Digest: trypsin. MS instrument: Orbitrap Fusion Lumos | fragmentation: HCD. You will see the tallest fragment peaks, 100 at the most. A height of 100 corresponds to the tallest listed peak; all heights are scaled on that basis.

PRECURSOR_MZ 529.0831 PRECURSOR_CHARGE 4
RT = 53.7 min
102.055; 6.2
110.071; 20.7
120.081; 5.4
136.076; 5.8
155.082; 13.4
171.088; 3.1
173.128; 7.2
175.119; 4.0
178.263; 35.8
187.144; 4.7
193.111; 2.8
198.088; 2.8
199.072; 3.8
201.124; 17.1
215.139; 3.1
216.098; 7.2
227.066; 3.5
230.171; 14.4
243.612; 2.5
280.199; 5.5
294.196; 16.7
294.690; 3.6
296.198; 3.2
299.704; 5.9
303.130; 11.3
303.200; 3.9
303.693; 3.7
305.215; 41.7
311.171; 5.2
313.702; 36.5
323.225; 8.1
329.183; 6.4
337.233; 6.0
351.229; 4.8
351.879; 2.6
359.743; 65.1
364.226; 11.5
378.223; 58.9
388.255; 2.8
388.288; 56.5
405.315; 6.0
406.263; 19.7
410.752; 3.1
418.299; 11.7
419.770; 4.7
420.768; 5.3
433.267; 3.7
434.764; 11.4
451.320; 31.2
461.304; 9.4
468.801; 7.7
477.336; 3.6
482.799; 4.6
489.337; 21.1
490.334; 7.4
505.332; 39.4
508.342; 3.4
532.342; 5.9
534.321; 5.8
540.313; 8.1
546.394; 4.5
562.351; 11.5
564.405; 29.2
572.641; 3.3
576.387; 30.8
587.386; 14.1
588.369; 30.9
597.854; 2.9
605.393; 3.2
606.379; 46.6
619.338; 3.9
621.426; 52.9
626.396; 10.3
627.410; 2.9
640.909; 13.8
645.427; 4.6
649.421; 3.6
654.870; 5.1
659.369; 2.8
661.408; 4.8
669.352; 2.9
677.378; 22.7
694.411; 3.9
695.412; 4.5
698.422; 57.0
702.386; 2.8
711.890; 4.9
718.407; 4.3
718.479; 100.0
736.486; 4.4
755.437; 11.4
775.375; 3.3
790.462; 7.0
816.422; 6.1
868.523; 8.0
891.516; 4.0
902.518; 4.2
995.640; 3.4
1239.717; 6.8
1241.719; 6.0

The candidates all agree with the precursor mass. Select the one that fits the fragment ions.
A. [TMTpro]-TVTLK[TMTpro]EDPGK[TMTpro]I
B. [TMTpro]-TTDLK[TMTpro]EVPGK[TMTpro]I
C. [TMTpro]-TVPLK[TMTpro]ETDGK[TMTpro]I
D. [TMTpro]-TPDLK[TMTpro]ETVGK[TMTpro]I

Pick A, [TMTpro]-TVTLK[TMTpro]EDPGK[TMTpro]I. Matched b and y ion counts: 11 for A, 7 for B, 5 for C and 4 for D.

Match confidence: confident, 99%
Identified fragments: [(564.41, "y2"), (621.43, "y3"), (718.48, "y4"), (359.74, "y4²⁺"), (406.26, "b1"), (505.33, "b2"), (606.38, "b3"), (576.39, "b5²⁺"), (640.91, "b6²⁺"), (698.42, "b7²⁺"), (661.41, "b10³⁺"), (546.39, "y2-H2O"), (351.23, "y4-NH3²⁺"), (588.37, "b3-H2O"), (477.34, "a2"), (587.39, "int. PGK[TMTpro]"), (659.37, "int. K[TMTpro]ED-H2O"), (677.38, "int. K[TMTpro]ED"), (790.46, "int. LK[TMTpro]ED"), (102.06, "imm. E"), (305.22, "cleaved tag")]